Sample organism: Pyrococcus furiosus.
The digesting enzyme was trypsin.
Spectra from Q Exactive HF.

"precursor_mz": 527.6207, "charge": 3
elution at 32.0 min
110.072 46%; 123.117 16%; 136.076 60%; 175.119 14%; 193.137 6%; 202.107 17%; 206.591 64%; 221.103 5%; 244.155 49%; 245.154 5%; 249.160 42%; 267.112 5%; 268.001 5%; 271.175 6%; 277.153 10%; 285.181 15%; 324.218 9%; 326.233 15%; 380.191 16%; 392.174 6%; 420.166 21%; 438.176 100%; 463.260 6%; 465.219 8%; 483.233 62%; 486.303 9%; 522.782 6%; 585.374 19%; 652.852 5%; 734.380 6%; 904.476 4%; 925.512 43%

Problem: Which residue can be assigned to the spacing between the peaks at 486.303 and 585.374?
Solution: The residue mass of valine (V) is 99.068, which matches the gap of 99.071.

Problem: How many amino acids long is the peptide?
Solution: The peptide is 13 residues long.

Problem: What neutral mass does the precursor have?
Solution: Multiplying (m/z − 1.00728) by 3 gives a neutral mass of 1579.840 Da.

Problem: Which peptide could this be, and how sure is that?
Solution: LYLEHPQDVPTIR (confident, 99%)

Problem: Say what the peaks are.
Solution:
ion	m/z
imm H	110.072
imm Y	136.076
y1	175.119
a2	249.160
y2-NH3	271.175
b2	277.153
internal LEH	380.191
y8^2+	463.260
y4	486.303
y9-H2O^2+	522.782
y5	585.374
y11^2+	652.852
y12^2+	734.380
y8	925.512

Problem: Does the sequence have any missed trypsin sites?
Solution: None present.

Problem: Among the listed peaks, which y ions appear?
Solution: y1, y4, y5, y8, y11 and y12.